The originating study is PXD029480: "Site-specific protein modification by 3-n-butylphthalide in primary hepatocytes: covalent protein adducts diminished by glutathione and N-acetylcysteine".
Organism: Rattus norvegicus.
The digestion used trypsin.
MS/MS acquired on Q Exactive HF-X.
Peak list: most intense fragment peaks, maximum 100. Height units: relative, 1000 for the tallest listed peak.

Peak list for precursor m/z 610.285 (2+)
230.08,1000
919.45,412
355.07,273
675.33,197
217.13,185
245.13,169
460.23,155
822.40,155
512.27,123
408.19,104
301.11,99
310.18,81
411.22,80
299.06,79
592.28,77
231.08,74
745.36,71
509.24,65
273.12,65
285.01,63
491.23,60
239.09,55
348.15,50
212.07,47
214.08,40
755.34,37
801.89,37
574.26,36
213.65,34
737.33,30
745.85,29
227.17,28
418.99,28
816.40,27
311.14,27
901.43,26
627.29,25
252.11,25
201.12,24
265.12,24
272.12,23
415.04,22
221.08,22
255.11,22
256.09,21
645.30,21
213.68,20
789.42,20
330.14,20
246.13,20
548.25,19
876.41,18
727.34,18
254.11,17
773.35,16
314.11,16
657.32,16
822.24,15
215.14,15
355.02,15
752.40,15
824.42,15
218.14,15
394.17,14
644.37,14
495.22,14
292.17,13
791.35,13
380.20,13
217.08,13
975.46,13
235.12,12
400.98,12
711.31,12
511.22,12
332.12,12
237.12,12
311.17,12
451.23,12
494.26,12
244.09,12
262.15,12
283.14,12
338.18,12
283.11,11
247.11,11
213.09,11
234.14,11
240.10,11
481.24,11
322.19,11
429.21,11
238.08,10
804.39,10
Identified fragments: b3-H2O = 212.07 | b3 = 230.08 | a4 = 273.12 | internal GGAP = 283.14 | b4 = 301.11 | y2 = 310.18 | internal FY = 311.14 | internal PFY = 408.19 | y3 = 411.22 | y7-H2O^2 = 451.23 | y7^2 = 460.23 | y4-H2O = 494.26 | internal PFYT = 509.24 | y4 = 512.27 | y5-H2O = 657.32 | y5 = 675.33 | internal PFYTTY = 773.35 | y6-H2O = 804.39 | y6 = 822.40 | y7-H2O = 901.43 | y7 = 919.45
Hits: {"DGGAPFYTTYK": 0.99}
Chemical formula: C57H78N12O18; Bonds covered: 7 of 10; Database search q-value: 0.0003; Protein: Alpha-methylacyl-CoA racemase (Amacr, P70473); Specificity: one end was not made by the enzyme; Stretches of unproven order: D1-G3, Y10-K11